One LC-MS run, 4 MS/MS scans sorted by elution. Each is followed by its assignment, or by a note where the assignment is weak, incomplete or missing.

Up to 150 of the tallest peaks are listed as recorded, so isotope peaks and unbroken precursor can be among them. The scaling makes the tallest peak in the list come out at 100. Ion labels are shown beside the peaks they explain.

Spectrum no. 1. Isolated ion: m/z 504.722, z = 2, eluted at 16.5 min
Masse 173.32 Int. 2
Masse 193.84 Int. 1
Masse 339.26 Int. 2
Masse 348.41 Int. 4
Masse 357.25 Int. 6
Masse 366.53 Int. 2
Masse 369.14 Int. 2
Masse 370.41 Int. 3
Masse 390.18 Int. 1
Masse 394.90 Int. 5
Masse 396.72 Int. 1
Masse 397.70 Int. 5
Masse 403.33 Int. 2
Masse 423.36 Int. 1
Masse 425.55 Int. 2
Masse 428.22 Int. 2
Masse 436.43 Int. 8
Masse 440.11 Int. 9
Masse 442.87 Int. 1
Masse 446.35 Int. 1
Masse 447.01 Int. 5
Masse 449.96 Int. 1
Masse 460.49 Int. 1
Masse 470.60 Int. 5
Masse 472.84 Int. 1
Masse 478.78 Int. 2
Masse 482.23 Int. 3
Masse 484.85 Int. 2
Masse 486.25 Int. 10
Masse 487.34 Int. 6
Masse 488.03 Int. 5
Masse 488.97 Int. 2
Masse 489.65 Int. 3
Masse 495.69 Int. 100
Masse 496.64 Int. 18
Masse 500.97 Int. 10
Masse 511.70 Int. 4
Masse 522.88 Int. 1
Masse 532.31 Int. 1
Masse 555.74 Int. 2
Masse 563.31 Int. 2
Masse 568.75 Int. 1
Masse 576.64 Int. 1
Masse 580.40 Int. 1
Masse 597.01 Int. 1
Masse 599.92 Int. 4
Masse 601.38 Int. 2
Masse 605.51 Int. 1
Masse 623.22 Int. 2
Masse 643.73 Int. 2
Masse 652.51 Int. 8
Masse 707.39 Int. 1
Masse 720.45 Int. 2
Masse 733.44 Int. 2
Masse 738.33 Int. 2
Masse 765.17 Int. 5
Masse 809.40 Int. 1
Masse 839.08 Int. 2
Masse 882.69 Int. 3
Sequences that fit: no peptide assigned

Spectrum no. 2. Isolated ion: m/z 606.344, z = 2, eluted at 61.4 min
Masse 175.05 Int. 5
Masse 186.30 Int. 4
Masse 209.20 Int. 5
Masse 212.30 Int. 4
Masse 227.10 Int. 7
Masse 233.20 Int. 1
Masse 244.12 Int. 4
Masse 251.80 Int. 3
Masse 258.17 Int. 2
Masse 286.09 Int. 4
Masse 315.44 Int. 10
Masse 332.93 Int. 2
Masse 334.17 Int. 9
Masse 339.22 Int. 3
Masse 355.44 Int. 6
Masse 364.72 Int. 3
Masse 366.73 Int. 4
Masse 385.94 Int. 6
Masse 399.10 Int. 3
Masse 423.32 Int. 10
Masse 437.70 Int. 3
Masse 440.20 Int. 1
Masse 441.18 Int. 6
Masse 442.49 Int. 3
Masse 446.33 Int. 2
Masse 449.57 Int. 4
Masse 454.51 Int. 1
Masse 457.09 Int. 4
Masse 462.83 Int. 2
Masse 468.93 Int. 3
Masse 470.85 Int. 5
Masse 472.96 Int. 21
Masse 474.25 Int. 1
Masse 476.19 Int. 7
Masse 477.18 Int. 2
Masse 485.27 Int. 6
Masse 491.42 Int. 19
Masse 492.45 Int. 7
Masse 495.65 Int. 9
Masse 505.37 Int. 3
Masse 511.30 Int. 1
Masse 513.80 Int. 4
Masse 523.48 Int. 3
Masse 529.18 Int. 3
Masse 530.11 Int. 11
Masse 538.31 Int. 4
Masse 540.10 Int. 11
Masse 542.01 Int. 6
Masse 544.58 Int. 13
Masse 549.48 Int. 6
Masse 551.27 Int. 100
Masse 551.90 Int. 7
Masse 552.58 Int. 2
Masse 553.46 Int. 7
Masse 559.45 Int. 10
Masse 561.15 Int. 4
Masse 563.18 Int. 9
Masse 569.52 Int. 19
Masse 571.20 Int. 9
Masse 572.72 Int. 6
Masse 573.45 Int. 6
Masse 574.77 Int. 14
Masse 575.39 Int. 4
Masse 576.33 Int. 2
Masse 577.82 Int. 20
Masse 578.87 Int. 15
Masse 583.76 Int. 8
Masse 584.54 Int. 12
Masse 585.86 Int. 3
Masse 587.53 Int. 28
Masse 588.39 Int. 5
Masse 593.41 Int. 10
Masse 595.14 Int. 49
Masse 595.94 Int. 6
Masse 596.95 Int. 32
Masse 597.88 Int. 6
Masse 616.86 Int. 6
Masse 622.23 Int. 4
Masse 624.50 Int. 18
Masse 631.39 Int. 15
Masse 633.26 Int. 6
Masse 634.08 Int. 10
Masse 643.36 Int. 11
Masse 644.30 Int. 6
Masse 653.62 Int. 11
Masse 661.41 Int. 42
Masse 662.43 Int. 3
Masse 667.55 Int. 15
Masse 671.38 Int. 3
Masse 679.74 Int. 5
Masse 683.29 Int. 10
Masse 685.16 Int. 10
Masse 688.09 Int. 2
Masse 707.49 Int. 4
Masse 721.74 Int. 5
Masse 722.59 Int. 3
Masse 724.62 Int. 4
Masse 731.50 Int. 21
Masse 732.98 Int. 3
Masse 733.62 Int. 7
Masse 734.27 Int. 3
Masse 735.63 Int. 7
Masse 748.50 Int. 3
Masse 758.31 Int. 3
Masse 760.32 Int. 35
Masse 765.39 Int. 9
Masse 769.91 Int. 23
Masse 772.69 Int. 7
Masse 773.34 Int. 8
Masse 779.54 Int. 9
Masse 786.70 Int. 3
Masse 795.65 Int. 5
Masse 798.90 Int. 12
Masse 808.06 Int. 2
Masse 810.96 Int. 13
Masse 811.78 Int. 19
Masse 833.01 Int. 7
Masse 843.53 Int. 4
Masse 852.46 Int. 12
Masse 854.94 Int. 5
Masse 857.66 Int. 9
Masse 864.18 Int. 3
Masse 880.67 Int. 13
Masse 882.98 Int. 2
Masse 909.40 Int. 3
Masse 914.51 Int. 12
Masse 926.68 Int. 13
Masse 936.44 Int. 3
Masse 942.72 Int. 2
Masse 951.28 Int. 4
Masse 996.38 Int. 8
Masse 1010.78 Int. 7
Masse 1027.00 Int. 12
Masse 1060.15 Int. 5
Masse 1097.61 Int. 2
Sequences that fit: no peptide assigned

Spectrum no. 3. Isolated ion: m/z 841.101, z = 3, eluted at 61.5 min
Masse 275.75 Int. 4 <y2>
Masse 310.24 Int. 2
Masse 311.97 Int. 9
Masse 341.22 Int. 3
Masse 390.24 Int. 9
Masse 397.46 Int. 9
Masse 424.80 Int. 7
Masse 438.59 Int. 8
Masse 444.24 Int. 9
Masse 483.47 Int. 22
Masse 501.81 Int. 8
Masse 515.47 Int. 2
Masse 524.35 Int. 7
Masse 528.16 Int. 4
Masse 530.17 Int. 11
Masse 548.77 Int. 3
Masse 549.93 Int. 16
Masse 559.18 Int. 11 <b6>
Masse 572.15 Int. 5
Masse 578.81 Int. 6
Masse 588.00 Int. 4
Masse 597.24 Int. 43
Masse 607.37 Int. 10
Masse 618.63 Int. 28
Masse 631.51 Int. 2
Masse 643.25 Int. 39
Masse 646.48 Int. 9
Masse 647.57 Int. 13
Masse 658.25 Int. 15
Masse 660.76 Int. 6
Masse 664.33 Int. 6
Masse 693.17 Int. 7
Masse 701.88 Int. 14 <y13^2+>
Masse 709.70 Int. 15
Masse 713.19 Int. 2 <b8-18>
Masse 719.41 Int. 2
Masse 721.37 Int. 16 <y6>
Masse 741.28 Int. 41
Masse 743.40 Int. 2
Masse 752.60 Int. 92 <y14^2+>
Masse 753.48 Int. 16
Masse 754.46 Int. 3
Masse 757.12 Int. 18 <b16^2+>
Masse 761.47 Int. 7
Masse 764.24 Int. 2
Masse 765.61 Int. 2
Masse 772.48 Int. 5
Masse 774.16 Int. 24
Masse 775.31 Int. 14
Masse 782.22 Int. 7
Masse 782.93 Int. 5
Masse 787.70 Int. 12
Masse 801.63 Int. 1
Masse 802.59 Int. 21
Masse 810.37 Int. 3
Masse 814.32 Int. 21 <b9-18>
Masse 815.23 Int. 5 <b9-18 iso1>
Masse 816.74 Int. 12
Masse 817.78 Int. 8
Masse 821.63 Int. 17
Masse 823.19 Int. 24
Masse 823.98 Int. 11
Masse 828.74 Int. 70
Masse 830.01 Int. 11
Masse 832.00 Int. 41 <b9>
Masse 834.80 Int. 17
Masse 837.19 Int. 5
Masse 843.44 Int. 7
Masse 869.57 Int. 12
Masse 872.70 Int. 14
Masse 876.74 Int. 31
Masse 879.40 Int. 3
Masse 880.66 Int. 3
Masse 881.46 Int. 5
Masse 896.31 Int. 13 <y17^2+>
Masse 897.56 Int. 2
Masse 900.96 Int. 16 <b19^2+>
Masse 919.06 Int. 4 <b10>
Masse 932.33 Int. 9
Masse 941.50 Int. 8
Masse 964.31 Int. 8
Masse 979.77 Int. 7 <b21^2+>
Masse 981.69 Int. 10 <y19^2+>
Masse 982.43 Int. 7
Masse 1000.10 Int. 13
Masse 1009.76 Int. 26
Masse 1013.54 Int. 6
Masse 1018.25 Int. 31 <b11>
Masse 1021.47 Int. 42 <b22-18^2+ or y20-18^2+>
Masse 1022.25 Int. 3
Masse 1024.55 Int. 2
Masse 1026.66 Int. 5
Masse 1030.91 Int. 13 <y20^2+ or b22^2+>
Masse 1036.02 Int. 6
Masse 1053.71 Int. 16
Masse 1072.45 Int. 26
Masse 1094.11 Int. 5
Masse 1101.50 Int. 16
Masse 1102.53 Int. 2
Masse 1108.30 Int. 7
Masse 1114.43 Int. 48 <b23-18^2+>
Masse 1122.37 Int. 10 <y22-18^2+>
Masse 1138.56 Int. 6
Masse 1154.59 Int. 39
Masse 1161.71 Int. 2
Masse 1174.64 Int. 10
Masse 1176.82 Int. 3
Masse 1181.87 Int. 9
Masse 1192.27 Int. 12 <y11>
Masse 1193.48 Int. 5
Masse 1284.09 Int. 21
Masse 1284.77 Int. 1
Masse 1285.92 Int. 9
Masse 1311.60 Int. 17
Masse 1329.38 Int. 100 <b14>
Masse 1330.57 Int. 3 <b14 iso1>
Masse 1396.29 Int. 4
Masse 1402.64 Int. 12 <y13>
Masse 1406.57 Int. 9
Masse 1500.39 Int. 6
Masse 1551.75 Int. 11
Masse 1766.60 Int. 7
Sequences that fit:
  STATTPTATSVTPIPSSSLGTTWTR (0.99)
From protein: Mucin-5B (MUC5B, Q9HC84)
Species: Homo sapiens
Order not fixed by the main ion series: S1-P6, T7-A8, P13-I14, P15-S16, S17-L19, G20-T21, T22-W23, T24-R25

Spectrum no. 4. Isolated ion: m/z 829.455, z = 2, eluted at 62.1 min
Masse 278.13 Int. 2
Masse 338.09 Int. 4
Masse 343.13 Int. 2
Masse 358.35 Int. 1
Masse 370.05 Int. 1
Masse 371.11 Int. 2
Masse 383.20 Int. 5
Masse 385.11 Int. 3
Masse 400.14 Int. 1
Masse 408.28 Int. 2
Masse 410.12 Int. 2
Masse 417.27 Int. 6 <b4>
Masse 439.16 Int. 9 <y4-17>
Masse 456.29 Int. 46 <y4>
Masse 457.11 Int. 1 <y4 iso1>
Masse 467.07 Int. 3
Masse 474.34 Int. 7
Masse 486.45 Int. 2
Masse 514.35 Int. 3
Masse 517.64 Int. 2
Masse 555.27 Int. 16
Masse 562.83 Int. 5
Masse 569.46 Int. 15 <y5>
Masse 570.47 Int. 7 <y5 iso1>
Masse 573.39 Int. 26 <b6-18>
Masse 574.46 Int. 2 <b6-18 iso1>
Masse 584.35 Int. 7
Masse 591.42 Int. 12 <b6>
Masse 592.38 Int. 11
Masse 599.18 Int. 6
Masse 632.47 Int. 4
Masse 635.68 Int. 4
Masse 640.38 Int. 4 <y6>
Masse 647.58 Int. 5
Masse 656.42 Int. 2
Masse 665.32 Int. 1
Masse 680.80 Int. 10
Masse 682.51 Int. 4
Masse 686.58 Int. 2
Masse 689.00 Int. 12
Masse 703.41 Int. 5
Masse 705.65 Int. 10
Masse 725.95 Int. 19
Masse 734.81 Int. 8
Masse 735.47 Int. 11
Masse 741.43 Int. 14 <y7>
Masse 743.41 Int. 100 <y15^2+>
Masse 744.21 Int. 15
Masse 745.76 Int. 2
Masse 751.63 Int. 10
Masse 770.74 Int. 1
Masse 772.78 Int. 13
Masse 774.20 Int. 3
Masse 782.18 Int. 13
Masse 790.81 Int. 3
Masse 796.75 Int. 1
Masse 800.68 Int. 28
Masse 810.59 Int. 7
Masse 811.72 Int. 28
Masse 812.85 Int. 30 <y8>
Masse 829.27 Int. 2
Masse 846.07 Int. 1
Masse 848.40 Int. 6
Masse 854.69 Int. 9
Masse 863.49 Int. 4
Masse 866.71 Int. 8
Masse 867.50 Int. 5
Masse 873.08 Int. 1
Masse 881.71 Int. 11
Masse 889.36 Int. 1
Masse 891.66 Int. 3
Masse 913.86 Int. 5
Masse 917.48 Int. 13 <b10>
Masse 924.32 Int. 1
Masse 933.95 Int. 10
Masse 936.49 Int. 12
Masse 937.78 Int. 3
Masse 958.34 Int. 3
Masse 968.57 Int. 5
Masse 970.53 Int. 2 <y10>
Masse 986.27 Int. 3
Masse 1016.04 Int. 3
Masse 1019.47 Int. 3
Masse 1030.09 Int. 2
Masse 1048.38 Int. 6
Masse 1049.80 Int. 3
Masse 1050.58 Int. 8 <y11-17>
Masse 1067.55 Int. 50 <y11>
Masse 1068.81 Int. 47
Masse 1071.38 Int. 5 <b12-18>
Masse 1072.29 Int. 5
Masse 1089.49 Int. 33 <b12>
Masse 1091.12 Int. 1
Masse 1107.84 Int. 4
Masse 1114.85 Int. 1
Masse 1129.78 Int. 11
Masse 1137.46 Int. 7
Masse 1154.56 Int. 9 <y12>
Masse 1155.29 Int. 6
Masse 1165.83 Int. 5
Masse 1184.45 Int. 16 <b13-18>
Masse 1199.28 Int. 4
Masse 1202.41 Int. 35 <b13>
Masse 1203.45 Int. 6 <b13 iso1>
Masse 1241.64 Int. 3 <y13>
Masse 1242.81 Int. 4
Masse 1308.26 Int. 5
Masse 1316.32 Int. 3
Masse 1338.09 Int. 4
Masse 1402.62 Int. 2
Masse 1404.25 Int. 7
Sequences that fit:
  ATPFSSPGTATALPALR (0.99)
From protein: Mucin-5B (MUC5B, Q9HC84)
Species: Homo sapiens
Order not fixed by the main ion series: A1-T2, P3-F4, G8-T9, P14-R17

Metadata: The sample under study is from Homo sapiens. Conditions of this sample: strain: RERF-LC-KJ; material: cells; health: lung adenocarcinoma. Peptides were produced with trypsin as the protease. Tandem mass spectra were obtained on LTQ Orbitrap by means of CID fragmentation. Expect fragment mass errors of up to 0.5 m/z.